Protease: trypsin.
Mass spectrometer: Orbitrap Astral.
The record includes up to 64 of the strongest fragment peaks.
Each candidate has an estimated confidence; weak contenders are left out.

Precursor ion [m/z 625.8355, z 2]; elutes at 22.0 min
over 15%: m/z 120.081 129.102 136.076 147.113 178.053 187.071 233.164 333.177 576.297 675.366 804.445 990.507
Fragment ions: y1 147.113 | y3 333.177 | y9 990.507 | b5 576.297 | b6 675.366 | y1-H2O 129.102 | a2 233.164 | int GE 187.071 | imm F 120.081
Sequences that fit:
#1 LFDSLVKDGEK | 0.99
Modifications: none
Calculated mass: 1249.6554 Da
Matched intensity: 76%
Cleavages seen: 5 of 10
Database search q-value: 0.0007
Precursor neutral mass: 1249.656 Da
Order taken from the database: L1-F2, D3-L5, K7-D8, G9-E10